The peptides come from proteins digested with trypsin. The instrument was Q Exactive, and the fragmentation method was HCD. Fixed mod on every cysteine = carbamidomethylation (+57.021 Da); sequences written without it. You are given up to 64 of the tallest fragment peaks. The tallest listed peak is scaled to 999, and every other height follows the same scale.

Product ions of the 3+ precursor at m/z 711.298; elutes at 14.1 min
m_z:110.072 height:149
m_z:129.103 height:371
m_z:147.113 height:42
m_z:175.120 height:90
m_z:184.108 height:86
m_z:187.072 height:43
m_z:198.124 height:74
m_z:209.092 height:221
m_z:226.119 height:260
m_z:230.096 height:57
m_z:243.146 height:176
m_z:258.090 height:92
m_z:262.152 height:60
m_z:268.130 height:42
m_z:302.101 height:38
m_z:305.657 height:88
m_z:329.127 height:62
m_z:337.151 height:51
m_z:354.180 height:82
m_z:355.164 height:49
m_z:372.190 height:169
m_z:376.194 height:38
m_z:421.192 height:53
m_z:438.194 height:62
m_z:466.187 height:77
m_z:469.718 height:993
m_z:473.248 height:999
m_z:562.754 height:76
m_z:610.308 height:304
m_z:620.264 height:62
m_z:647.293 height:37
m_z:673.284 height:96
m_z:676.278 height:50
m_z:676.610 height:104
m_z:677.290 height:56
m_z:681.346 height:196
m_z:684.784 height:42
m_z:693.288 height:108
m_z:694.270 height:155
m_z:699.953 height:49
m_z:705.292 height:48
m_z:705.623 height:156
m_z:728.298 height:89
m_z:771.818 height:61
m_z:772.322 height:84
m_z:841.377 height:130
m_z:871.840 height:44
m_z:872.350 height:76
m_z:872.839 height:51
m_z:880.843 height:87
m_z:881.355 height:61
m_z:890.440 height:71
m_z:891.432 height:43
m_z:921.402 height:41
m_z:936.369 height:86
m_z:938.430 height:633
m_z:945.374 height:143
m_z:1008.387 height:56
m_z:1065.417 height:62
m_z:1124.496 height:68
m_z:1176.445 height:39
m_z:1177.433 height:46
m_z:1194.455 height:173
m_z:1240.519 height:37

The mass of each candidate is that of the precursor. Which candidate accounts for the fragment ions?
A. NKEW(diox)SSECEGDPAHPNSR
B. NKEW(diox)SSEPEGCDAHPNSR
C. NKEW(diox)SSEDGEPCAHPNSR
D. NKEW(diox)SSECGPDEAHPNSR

C
Totals of matched b and y ions: 16 for A, 16 for B, 25 for C and 16 for D.

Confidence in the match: 90%
Annotated peaks: 175.12 = y1 +R, 262.15 = y2 +S, 376.19 = y3 +N, 473.25 = y4 +P, 610.31 = y5 +H, 305.66 = y5^2+, 681.35 = y6 +A, 841.38 = y7 +C, 421.19 = y7^2+, 938.43 = y8 +P, 469.72 = y8^2+, 1124.50 = y10 +GE, 562.75 = y10^2+, 620.26 = y11^2+ +D, 684.78 = y12^2+ +E, 728.30 = y13^2+ +S, 771.82 = y14^2+ +S, 880.84 = y15^2+ +W(diox), 945.37 = y16^2+ +E, 673.28 = y17^3+ +K, 243.15 = b2 +NK, 372.19 = b3 +E, 677.29 = b5 +W(diox)S, 1008.39 = b8 +SED, 1065.42 = b9 +G, 1194.46 = b10 +E, 921.40 = y8-NH3, 676.28 = y12-NH3^2+, 871.84 = y15-H2O^2+, 936.37 = y16-H2O^2+, 226.12 = b2-NH3, 354.18 = b3-H2O, 355.16 = b3-NH3, 1176.45 = b10-H2O, 1177.43 = b10-NH3, 705.29 = precursor-H2O^3+, 705.62 = precursor-NH3^3+, 187.07 = int(GE), 230.10 = int(PC-CO), 258.09 = int(PC), 302.10 = int(EDG), 329.13 = int(PCA), 466.19 = int(PCAH), 110.07 = immonium H, 772.32 = y14^2+ iso1, 872.35 = y15-H2O^2+ iso1